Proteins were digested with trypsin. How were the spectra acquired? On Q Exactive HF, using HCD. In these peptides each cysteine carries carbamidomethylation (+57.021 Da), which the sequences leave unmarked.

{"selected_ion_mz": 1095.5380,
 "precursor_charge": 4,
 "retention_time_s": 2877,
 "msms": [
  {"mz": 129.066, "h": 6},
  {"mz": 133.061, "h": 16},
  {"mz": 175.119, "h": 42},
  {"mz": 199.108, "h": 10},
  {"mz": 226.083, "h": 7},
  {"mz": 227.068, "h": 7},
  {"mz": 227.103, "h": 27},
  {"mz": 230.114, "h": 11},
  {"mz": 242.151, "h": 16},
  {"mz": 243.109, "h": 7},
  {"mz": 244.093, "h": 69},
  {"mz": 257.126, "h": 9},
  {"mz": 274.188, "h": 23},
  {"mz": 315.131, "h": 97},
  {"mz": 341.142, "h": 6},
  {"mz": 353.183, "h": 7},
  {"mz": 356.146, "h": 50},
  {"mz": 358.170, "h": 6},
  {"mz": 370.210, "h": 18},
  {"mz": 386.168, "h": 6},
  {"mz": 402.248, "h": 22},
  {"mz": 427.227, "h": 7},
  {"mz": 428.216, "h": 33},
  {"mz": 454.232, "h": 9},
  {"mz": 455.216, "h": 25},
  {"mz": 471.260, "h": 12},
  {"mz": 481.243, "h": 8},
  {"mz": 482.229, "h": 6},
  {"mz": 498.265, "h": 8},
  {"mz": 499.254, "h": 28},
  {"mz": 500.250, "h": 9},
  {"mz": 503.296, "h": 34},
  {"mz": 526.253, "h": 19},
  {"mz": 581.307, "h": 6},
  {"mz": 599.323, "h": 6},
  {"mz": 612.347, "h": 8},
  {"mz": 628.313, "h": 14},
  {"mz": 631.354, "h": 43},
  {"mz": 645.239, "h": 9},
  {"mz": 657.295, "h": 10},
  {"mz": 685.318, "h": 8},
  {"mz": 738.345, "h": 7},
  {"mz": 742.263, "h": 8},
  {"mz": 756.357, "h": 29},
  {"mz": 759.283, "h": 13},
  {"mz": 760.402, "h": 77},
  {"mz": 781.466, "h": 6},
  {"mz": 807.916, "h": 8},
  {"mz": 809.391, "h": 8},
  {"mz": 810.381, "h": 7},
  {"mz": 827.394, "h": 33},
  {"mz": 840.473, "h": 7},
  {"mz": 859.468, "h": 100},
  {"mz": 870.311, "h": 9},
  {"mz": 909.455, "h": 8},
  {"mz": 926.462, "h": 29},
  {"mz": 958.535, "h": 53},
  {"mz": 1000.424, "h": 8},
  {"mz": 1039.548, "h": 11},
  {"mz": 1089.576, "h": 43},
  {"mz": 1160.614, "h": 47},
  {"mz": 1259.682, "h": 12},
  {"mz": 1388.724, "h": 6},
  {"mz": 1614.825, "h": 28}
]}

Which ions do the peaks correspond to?
129.066	int. GA
175.119	y1
199.108	int. PE-CO
226.083	b2-H2O
227.068	b2-NH3
227.103	int. PE
230.114	int. QT
242.151	int. IQ
243.109	int. QN
244.093	b2
257.126	int. QQ
274.188	y2
315.131	b3
356.146	int. PEE
370.210	int. IQQ
402.248	y3
428.216	b4
455.216	int. PEEV
471.260	y8-NH3++
481.243	b5-H2O
482.229	b5-NH3
498.265	int. QQLQ
499.254	b5
503.296	y4
526.253	int. PEEVA
631.354	y5
657.295	int. PEEVAM
685.318	b7
738.345	b8-H2O
756.357	b8
760.402	y6
807.916	y14++
827.394	b9
859.468	y7
926.462	b10
958.535	y8
1039.548	b11
1089.576	y9
1160.614	y10
1259.682	y11
1388.724	y12
1614.825	y14

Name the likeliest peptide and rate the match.
DQALAEGAAVIQQLQTQLQNCQNNQPEEVAMVVEQTQVR
Chance of being right: 0.99
Alternatives: none in contention

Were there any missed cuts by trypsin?
No missed sites.

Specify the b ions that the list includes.
b2, b3, b4, b5, b7, b8, b9, b10 and b11.

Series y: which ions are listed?
y1, y2, y3, y4, y5, y6, y7, y8, y9, y10, y11, y12 and y14.